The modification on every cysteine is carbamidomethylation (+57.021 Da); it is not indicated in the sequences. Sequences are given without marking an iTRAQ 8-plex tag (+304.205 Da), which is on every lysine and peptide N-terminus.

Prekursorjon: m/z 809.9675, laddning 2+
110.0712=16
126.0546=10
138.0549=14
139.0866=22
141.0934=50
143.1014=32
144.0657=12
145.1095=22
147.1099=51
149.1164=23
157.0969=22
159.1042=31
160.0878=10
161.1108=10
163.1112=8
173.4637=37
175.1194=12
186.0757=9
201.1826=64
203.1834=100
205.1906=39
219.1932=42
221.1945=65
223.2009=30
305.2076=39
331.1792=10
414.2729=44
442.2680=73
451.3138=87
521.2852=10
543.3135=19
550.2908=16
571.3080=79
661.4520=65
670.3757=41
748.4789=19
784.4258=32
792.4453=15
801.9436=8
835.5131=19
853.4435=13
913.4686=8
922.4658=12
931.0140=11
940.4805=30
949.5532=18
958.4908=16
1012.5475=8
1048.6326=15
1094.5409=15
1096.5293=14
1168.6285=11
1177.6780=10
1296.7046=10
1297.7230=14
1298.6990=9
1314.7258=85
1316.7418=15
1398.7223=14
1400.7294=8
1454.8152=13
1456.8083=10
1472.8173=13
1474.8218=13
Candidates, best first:
  HEVNSSPLK (99%)
Formula: C57[13C]14H119N19[15N]2O21
Mass error: -5.9 ppm
Explained intensity: 36%
Backbone bonds with an ion: 7 of 8
Specificity: one end was not made by the enzyme
Residues the ladder does not order: P7-L8
Explained peaks: 110.0712 (immonium H) | 414.2729 (a1) | 442.2680 (b1) | 451.3138 (y1) | 543.3135 (a2) | 571.3080 (b2) | 661.4520 (y3) | 670.3757 (b3) | 748.4789 (y4) | 784.4258 (b4) | 835.5131 (y5) | 853.4435 (b5-H2O) | 940.4805 (b6-H2O) | 949.5532 (y6) | 958.4908 (b6) | 1048.6326 (y7) | 1168.6285 (b8) | 1177.6780 (y8)

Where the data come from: Sample organism: Sus scrofa domesticus. Sample details: run type: fraction series; strain: Duroc x Landrace x Large White crossbred; material: longissimus dorsi skeletal muscle; multiplexed diets: control (1.31% lysine), lysine deficiency (0.83% lysine), lysine rescue, pooled reference; fraction: 10. Proteolysis: trypsin. Tandem mass spectra were obtained on Orbitrap Fusion by means of HCD fragmentation.